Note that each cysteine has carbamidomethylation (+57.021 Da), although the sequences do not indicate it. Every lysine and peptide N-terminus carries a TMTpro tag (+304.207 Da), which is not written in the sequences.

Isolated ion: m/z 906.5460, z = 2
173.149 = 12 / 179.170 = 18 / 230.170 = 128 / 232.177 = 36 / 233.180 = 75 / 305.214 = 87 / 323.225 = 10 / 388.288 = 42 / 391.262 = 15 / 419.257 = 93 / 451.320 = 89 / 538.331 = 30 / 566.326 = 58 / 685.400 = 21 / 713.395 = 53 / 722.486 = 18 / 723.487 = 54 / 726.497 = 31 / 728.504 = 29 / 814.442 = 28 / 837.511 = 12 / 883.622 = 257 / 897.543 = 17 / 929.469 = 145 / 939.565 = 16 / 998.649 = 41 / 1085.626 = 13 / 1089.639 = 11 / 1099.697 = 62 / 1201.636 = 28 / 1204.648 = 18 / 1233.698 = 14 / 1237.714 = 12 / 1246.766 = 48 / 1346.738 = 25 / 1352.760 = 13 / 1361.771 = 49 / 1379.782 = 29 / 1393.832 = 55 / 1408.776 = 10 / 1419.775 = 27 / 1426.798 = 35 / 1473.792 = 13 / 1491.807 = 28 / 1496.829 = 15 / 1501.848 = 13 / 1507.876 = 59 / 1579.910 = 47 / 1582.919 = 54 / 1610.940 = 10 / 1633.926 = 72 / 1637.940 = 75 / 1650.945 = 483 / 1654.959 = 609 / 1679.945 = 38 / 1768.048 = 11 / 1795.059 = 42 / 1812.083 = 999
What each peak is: 305.21: tag ion, 391.26: a1+, 419.26: b1+, 451.32: y1+, 538.33: a2+, 566.33: b2+, 685.40: a3+, 713.40: b3+, 814.44: b4+, 883.62: y2+, 897.54: p-H2O++, 929.47: b5+, 998.65: y3+, 1099.70: y4+, 1246.77: y5+, 1361.77: b6+, 1393.83: y6+, 1812.08: p+
Peptide matches: {"NFFTDKK": "99%"}
Modifications: only the fixed ones
Precursor error: +0.6 ppm
Share of listed intensity explained: 48%
Bond coverage: 6 of 6
Source protein: Calnexin (CANX, A0A9F5N0B8)
Protein positions: 234-240
Observed mass: 1811.077 Da
Order taken from the database: none

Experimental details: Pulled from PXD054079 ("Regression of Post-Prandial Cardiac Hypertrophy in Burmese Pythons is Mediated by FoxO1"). Origin (species): Python bivittatus. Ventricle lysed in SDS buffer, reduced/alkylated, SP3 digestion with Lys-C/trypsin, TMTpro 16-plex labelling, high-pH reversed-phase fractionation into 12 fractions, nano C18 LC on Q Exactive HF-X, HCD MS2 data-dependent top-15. Recorded for this sample: material: heart ventricle tissue; mixed: pooled feeding timepoints (TMT multiplex). The digestion used trypsin. Acquisition instrument: Q Exactive HF-X. These are deconvoluted peaks, so an ion of higher charge, the precursor included, can appear at its 1+ m/z.